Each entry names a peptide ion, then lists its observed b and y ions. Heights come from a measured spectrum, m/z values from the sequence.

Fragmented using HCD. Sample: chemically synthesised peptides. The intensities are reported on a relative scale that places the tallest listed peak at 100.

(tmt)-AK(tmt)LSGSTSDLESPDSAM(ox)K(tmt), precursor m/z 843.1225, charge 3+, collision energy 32
peak 301.207 2 b1
peak 329.736 2 b2++
peak 376.276 12 y1
peak 386.278 3 b3++
peak 429.794 3 b4++
peak 447.234 27 y6++
peak 458.305 3 b5++
peak 490.750 12 y7++
peak 501.821 4 b6++
peak 523.311 7 y2
peak 552.345 9 b7++
peak 594.348 5 y3
peak 595.861 8 b8++
peak 653.374 100 b9++
peak 658.465 2 b2
peak 681.380 11 y4
peak 709.916 37 b10++
peak 771.549 2 b3
peak 774.438 76 b11++
peak 796.407 5 y5
peak 817.954 55 b12++
peak 858.581 1 b4
peak 893.460 24 y6
peak 923.994 8 b14++
peak 967.510 2 b15++
peak 980.492 11 y7
peak 1003.028 2 b16++
peak 1109.535 5 y8
peak 1222.619 2 y9
peak 1305.741 4 b9
peak 1418.826 1 b10
peak 1547.868 3 b11
peak 1634.900 2 b12

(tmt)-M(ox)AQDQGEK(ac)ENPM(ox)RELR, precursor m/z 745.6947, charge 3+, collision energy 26
peak 175.119 17 y1
peak 288.203 70 y2
peak 377.206 6 b1
peak 417.246 4 y3
peak 466.243 25 y7++
peak 588.282 5 b8++
peak 615.817 25 y9++
peak 691.328 48 b4
peak 772.878 100 y12++
peak 819.387 7 b5
peak 929.939 5 y15++
peak 974.441 36 b14++
peak 1005.451 9 b7
peak 1030.983 9 b15++
peak 1304.599 4 b9

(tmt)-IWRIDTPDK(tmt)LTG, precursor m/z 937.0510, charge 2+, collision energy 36
peak 343.254 13 b1
peak 529.334 4 b2
peak 613.840 7 b8++
peak 647.429 48 y4
peak 685.435 9 b3
peak 792.469 22 b9++
peak 798.519 7 b4
peak 849.011 17 b10++
peak 859.509 22 y6
peak 899.535 7 b11++
peak 913.546 100 b5
peak 960.556 35 y7
peak 1014.593 4 b6
peak 1075.583 7 y8
peak 1188.667 7 y9
peak 1226.673 78 b8

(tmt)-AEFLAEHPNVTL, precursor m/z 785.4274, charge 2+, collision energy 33
peak 233.150 5 y2
peak 301.207 8 b1
peak 332.218 2 y3
peak 430.250 13 b2
peak 446.261 2 y4
peak 514.274 55 b7++
peak 543.314 52 y5
peak 562.801 9 b8++
peak 577.318 13 b3
peak 619.822 100 b9++
peak 669.356 65 b10++
peak 680.373 6 y6
peak 690.402 21 b4
peak 719.880 17 b11++
peak 761.440 26 b5
peak 809.415 1 y7
peak 880.452 1 y8
peak 890.482 79 b6
peak 1027.541 46 b7

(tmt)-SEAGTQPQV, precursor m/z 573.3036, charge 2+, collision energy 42
peak 118.086 9 y1
peak 246.145 23 y2
peak 317.202 26 b1
peak 343.198 72 y3
peak 446.245 71 b2
peak 517.282 53 b3
peak 574.303 100 b4
peak 675.351 85 b5
peak 803.410 60 b6

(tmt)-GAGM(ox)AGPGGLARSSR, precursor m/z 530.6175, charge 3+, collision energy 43
peak 175.119 77 y1
peak 253.146 5 y4++
peak 262.151 16 y2
peak 287.192 21 b1
peak 288.664 8 y5++
peak 345.206 8 y6++
peak 349.183 38 y3
peak 358.229 18 b2
peak 373.717 13 y7++
peak 402.228 3 y8++
peak 415.250 94 b3
peak 450.754 60 y9++
peak 479.265 57 y10++
peak 505.284 6 y4
peak 514.783 100 y11++
peak 562.286 39 b4
peak 576.321 7 y5
peak 621.335 4 b12++
peak 633.323 6 b5
peak 664.851 2 b13++
peak 690.344 18 b6
peak 708.367 4 b14++
peak 746.427 4 y7
peak 803.448 6 y8
peak 900.501 6 y9
peak 957.522 5 y10
peak 1028.560 2 y11

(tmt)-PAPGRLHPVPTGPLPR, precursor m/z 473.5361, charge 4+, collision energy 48
peak 175.119 53 y1
peak 193.132 3 y3++
peak 241.658 4 y4++
peak 270.169 1 y5++
peak 272.172 46 y2
peak 327.223 2 b1
peak 354.721 100 b5++
peak 369.219 4 y7++
peak 385.256 10 y3
peak 395.236 2 y11+++
peak 398.260 73 b2
peak 411.263 12 b6++
peak 479.793 46 b7++
peak 482.309 22 y4
peak 495.313 2 b3
peak 522.307 10 y15+++
peak 528.319 9 b8++
peak 539.330 47 y5
peak 552.334 23 b4
peak 577.853 2 b9++
peak 592.351 1 y11++
peak 640.378 49 y6
peak 708.435 6 b5
peak 737.430 31 y7
peak 821.519 12 b6
peak 958.578 2 b7

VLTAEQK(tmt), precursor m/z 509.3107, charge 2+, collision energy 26
peak 213.160 50 b2
peak 314.207 21 b3
peak 352.711 11 y4++
peak 376.276 100 y1
peak 403.234 47 y5++
peak 459.777 9 y6++
peak 504.334 80 y2
peak 514.287 10 b5
peak 633.377 68 y3
peak 704.414 49 y4
peak 805.462 64 y5

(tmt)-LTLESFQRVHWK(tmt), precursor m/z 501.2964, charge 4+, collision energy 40
peak 343.254 58 b1
peak 350.211 7 y3++
peak 376.276 65 y1
peak 399.745 2 y4++
peak 410.575 2 y7+++
peak 439.586 2 y8+++
peak 444.302 100 b2
peak 477.795 6 y5++
peak 541.825 20 y6++
peak 557.386 40 b3
peak 562.355 54 y2
peak 602.848 27 b8++
peak 615.359 23 y7++
peak 652.382 6 b9++
peak 658.875 47 y8++
peak 686.429 23 b4
peak 699.414 17 y3
peak 720.912 7 b10++
peak 723.396 20 y9++
peak 773.461 9 b5
peak 779.938 2 y10++
peak 798.482 8 y4
peak 830.462 2 y11++
peak 920.529 2 b6
peak 1048.588 2 b7

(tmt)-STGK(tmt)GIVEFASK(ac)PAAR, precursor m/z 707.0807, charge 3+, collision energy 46
peak 175.119 100 y1
peak 246.156 13 y2
peak 317.202 35 b1
peak 414.246 69 y4
peak 416.768 12 b4++
peak 418.250 18 b2
peak 445.279 43 b5++
peak 475.271 11 b3
peak 501.821 43 b6++
peak 551.355 27 b7++
peak 584.352 16 y5
peak 615.877 69 b8++
peak 671.383 18 y6
peak 689.411 24 b9++
peak 724.929 14 b10++
peak 742.421 23 y7
peak 832.529 6 b4
peak 889.489 38 y8
peak 1002.635 9 b6
peak 1018.532 17 y9
peak 1230.746 9 b8
peak 1287.706 11 y12

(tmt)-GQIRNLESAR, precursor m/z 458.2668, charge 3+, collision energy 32
peak 175.119 91 y1
peak 333.188 68 y3
peak 342.721 32 b4++
peak 399.743 26 b5++
peak 415.250 77 b2
peak 456.285 17 b6++
peak 462.231 50 y4
peak 479.775 8 y8++
peak 520.806 92 b7++
peak 528.334 27 b3
peak 564.322 100 b8++
peak 575.315 32 y5
peak 599.841 86 b9++
peak 689.358 50 y6

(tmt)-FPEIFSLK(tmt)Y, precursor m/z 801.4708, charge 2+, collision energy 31
peak 377.239 59 b1
peak 539.339 10 y2
peak 603.334 12 b3
peak 613.355 5 y8++
peak 652.423 7 y3
peak 710.934 20 b8++
peak 716.418 8 b4
peak 739.455 14 y4
peak 863.486 8 b5
peak 886.524 22 y5
peak 950.518 6 b6
peak 999.608 12 y6
peak 1063.603 7 b7
peak 1128.650 4 y7
peak 1225.703 100 y8

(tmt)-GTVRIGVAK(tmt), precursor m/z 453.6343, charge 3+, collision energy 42
peak 287.192 11 b1
peak 322.208 29 b4++
peak 376.276 65 y1
peak 388.239 54 b2
peak 407.261 5 b6++
peak 447.313 100 y2
peak 456.795 5 b7++
peak 486.332 9 y7++
peak 487.308 33 b3
peak 492.314 6 b8++
peak 536.856 6 y8++
peak 546.381 15 y3
peak 603.403 72 y4
peak 716.487 22 y5

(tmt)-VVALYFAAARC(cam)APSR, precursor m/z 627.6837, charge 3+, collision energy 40
peak 175.119 66 y1
peak 262.151 2 y2
peak 329.239 42 b1
peak 359.204 16 y3
peak 409.208 2 y7++
peak 428.307 32 b2
peak 430.241 12 y4
peak 444.727 3 y8++
peak 480.246 3 y9++
peak 499.344 73 b3
peak 553.780 5 y10++
peak 590.271 23 y5
peak 612.428 100 b4
peak 635.311 4 y11++
peak 646.390 4 b10++
peak 691.854 5 y12++
peak 726.405 7 b11++
peak 727.372 14 y13++
peak 761.924 5 b12++
peak 775.492 59 b5
peak 776.906 20 y14++
peak 810.450 2 b13++
peak 853.966 8 b14++
peak 888.447 2 y8
peak 922.560 12 b6
peak 959.484 3 y9
peak 993.597 5 b7
peak 1269.616 4 y11
peak 1382.700 2 y12